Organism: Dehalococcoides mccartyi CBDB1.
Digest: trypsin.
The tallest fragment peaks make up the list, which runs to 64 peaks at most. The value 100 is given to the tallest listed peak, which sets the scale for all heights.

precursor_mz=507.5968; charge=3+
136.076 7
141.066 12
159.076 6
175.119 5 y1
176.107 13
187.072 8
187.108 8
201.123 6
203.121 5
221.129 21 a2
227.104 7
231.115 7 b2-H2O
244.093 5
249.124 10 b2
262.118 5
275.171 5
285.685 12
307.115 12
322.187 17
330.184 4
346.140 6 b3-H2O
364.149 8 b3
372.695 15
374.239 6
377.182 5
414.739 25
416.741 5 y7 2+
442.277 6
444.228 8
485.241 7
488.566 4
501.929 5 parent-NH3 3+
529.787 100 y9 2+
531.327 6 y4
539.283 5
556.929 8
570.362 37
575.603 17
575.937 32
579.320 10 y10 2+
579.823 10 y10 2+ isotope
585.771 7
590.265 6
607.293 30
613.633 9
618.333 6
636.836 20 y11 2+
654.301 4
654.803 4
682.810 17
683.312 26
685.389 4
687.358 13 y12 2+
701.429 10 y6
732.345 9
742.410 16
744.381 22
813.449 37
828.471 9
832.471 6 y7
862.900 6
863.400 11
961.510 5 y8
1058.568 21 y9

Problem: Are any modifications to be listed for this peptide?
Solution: Nope.

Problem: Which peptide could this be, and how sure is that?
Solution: FTDVPEMGIKVER, 99%
Likely also present: MVVNYVAGDPVVQK (3+), giving y2 275.171, b3 330.184, y3 374.239, b4 444.228, y5 570.362, b5 607.293, y6 685.389, y7 742.410, y8 813.449